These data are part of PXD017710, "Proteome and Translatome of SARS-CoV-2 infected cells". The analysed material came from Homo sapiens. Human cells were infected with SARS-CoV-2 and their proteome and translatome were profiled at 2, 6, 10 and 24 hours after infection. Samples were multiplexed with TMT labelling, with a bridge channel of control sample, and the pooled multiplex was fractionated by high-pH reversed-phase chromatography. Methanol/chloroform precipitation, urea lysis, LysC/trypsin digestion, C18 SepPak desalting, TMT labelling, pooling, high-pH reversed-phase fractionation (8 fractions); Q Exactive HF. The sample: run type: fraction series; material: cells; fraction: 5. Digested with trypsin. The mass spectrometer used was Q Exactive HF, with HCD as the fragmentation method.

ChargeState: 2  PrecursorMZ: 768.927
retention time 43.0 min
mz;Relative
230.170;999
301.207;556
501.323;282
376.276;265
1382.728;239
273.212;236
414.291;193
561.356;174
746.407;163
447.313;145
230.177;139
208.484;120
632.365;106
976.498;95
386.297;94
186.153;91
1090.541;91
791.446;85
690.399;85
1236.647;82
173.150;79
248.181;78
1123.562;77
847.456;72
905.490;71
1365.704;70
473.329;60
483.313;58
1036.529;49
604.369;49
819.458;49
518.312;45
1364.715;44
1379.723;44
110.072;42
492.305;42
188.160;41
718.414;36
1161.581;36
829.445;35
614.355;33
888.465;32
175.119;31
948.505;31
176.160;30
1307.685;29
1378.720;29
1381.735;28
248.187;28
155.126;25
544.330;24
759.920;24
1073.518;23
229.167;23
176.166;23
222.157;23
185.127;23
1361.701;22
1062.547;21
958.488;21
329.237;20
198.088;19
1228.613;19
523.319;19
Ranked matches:
- (+229.16)-ALSMNTENAK(+229.16), secure
Modified residues: a TMT 6/10/11-plex tag on the N-terminus and a TMT 6/10/11-plex tag on K10
Share of listed intensity explained: 75%
Bond coverage: 9 of 9
Interpreted peaks: 376.276 [y1] | 447.313 [y2] | 561.356 [y3] | 690.399 [y4] | 791.446 [y5] | 905.490 [y6] | 1036.529 [y7] | 1123.562 [y8] | 1236.647 [y9] | 301.207 [b1] | 414.291 [b2] | 501.323 [b3] | 632.365 [b4] | 746.407 [b5] | 847.456 [b6] | 976.498 [b7] | 1090.541 [b8] | 1161.581 [b9] | 544.330 [y3-NH3] | 888.465 [y6-NH3] | 483.313 [b3-H2O] | 614.355 [b4-H2O] | 829.445 [b6-H2O] | 958.488 [b7-H2O] | 1073.518 [b8-NH3] | 273.212 [a1] | 386.297 [a2] | 473.329 [a3] | 604.369 [a4] | 718.414 [a5] | 819.458 [a6] | 948.505 [a7] | 1062.547 [a8] | 759.920 [precursor-H2O^2] | 230.170 [tag ion]